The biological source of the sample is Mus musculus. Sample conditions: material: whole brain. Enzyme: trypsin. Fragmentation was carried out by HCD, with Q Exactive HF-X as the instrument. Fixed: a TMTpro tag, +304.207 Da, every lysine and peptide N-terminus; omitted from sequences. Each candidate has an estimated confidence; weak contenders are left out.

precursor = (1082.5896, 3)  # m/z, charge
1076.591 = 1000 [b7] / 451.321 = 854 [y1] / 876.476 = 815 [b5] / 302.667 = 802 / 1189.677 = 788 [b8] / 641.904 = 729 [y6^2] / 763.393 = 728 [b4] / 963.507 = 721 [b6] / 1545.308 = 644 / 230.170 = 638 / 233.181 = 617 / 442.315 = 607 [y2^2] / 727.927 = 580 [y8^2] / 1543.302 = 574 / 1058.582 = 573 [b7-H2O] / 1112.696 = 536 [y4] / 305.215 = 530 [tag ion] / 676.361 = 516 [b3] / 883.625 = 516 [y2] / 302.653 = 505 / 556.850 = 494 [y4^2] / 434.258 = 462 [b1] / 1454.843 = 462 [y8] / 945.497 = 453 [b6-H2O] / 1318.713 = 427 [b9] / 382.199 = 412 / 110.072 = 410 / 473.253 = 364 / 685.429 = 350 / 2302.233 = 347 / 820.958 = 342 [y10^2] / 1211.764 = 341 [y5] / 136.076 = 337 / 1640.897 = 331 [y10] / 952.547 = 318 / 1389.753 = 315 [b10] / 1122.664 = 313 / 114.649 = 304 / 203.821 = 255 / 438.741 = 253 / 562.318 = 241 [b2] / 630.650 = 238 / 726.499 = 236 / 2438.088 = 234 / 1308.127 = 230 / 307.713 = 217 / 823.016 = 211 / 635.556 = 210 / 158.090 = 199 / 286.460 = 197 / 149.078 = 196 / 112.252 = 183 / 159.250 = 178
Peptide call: EQNSLSLLEASEADGDAVNDKK
Confidence: 0.99
Monoisotopic mass: 3244.7245 Da
Cleavages seen: 17 of 21
Neutral mass: 3244.747 Da
Residues the ladder does not order: S11-E12, A13-D14, G15-D16, N19-D20